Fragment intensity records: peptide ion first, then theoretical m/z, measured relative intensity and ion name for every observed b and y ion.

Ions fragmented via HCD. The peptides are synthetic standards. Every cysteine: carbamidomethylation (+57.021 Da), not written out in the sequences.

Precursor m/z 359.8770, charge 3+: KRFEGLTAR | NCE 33
#1 175.119(100.00%) [y1]
#2 246.156(21.00%) [y2]
#3 285.203(9.00%) [b2]
#4 347.204(83.98%) [y3]
#5 452.256(7.00%) [b8^2]
#6 460.288(10.00%) [y4]
#7 475.264(33.01%) [y8^2]
#8 517.309(30.00%) [y5]
#9 618.336(15.00%) [b5]

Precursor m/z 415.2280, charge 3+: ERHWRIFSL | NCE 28
#1 110.071(3.00%) [Imm-H]
#2 132.102(48.00%) [y1]
#3 212.109(5.00%) [b3^2]
#4 219.134(18.01%) [y2]
#5 286.151(8.00%) [b2]
#6 383.199(41.99%) [b5^2]
#7 423.210(7.00%) [b3]
#8 439.741(23.00%) [b6^2]
#9 513.275(64.99%) [b7^2]
#10 556.791(100.00%) [b8^2]
#11 635.388(6.00%) [y5]
#12 821.467(6.00%) [y6]

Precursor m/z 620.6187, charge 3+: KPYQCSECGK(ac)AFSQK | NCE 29
#1 147.113(18.01%) [y1]
#2 226.155(18.99%) [b2]
#3 259.142(2.00%) [b4^2]
#4 275.171(14.00%) [y2]
#5 339.157(2.00%) [b5^2]
#6 362.203(50.98%) [y3]
#7 375.711(9.00%) [y6^2]
#8 382.673(3.00%) [b6^2]
#9 389.218(8.00%) [b3]
#10 404.222(5.00%) [y7^2]
#11 447.195(2.00%) [b7^2]
#12 484.237(18.01%) [y8^2]
#13 509.272(56.98%) [y4]
#14 517.277(12.00%) [b4]
#15 580.309(100.00%) [y5]
#16 640.774(6.00%) [b10^2]
#17 676.292(2.00%) [b11^2]
#18 677.308(22.00%) [b5]
#19 750.414(22.00%) [y6]
#20 764.340(17.00%) [b6]
#21 807.436(62.01%) [y7]
#22 893.382(37.99%) [b7]
#23 967.467(38.99%) [y8]
#24 1053.413(7.00%) [b8]
#25 1096.509(6.00%) [y9]
#26 1110.434(15.00%) [b9]

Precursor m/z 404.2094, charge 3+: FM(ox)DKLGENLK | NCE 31
#1 147.113(44.43%) [y1]
#2 260.197(22.22%) [y2]
#3 295.111(12.12%) [b2]
#4 374.240(19.19%) [y3]
#5 401.245(20.20%) [y7^2]
#6 410.138(8.08%) [b3]
#7 458.759(15.15%) [y8^2]
#8 503.282(11.11%) [y4]
#9 532.276(34.35%) [y9^2]
#10 560.304(100.00%) [y5]
#11 673.388(70.70%) [y6]
#12 801.483(13.13%) [y7]
#13 916.510(5.05%) [y8]

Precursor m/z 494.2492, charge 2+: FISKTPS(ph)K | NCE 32
#1 147.113(10.00%) [y1]
#2 261.160(100.00%) [b2]
#3 348.192(9.00%) [b3]
#4 411.164(2.00%) [y3]
#5 476.287(7.00%) [b4]
#6 512.212(4.00%) [y4]
#7 577.334(20.00%) [b5]
#8 640.307(2.00%) [y5]
#9 674.387(3.00%) [b6]
#10 727.339(31.01%) [y6]

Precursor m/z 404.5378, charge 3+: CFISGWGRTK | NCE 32
#1 147.113(47.00%) [y1]
#2 231.145(6.00%) [y4^2]
#3 248.160(6.00%) [y2]
#4 308.106(26.00%) [b2]
#5 324.185(22.00%) [y5^2]
#6 352.696(30.00%) [y6^2]
#7 396.212(66.02%) [y7^2]
#8 404.262(37.01%) [y3]
#9 421.190(7.00%) [b3]
#10 452.754(16.00%) [y8^2]
#11 461.283(99.02%) [y4]
#12 526.288(8.00%) [y9^2]
#13 647.362(30.00%) [y5]
#14 704.384(52.00%) [y6]
#15 791.416(100.00%) [y7]
#16 904.500(3.00%) [y8]